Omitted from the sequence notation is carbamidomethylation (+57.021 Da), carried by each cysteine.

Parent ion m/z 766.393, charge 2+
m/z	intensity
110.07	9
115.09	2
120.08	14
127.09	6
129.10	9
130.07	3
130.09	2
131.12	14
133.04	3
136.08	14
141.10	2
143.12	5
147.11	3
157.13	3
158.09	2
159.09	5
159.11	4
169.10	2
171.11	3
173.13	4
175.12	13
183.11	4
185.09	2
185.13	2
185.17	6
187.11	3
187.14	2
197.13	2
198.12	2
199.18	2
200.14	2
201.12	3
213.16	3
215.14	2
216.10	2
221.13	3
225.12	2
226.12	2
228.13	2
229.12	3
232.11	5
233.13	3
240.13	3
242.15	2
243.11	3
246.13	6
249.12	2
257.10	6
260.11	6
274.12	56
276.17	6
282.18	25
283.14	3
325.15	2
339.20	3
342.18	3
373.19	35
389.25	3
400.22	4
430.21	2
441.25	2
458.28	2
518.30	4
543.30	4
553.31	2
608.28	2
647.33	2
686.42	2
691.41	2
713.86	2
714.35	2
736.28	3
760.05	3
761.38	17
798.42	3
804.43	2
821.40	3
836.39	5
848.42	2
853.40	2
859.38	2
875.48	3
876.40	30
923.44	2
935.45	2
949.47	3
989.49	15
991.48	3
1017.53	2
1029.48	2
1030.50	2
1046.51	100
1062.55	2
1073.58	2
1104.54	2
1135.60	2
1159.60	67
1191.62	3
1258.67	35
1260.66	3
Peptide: LCVIGIDNEELTR (near certain, 99%)
Calculated mass: 1530.7712 Da
Bond coverage: 11 of 12
Interpreted peaks:
mz,ion
133.04,imm(C(cam))
143.12,IG-28 internal
158.09,y1-17
171.11,IG internal
175.12,y1
185.17,VI-28 internal
187.14,LT-28 internal
197.13,LT-18 internal
201.12,ID-28 internal
213.16,VI internal
215.14,LT internal
229.12,ID internal
232.11,CV-28 internal
246.13,a2
260.11,CV internal
274.12,b2
276.17,y2
373.19,b3
389.25,y3
430.21,CVIG internal
518.30,y4
543.30,b5
647.33,y5
761.38,y6
859.38,y7-17
876.40,y7
989.49,y8
1029.48,y9-17
1046.51,y9
1159.60,y10
1258.67,y11

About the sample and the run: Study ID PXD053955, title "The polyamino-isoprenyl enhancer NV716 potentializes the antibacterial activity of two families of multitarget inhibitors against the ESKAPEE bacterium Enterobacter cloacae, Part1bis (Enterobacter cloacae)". The specimen is from Enterobacter cloacae. Conditions of this sample: strain: ATCC 23355; material: cell lysate; extract: streptavidin enrichment of click-labelled proteins. The proteins had been digested by trypsin. What were the spectra measured on? Q Exactive Plus. The peak lists were processed by MaxQuant, which moves fragments of known charge to their 1+ m/z.